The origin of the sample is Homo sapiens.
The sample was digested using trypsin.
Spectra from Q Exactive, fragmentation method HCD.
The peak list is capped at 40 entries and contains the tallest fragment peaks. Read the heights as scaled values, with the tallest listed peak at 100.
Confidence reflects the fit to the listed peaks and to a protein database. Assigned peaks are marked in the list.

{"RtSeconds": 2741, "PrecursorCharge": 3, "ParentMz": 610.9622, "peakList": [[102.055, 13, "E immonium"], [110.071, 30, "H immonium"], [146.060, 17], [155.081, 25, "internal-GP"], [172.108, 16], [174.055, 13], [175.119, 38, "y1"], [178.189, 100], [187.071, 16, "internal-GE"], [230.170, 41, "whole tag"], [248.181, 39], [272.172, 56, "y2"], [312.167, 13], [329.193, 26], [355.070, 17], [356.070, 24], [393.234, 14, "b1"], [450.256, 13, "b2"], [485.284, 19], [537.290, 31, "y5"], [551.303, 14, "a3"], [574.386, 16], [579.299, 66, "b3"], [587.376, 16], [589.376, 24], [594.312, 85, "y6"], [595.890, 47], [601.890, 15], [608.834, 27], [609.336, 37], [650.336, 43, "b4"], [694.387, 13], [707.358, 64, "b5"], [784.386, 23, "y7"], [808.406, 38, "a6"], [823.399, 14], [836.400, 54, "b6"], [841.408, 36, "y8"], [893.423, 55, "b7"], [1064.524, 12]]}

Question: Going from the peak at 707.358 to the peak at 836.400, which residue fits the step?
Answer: Subtraction gives 129.042, which matches the residue mass of glutamate (E) (129.043).

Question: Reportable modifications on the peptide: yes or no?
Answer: Yep: a TMT 6/10/11-plex tag on the N-terminus and oxidation to kynurenine on W10.

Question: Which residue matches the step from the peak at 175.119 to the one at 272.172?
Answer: Observed 97.053, residue mass 97.053, matched to proline (P).

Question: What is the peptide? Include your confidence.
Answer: [TMT6plex]-YGEAGEGPGW[Trp->Kynurenin]GGAHPR, 90%

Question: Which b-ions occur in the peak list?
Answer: b1, b2, b3, b4, b5, b6 and b7.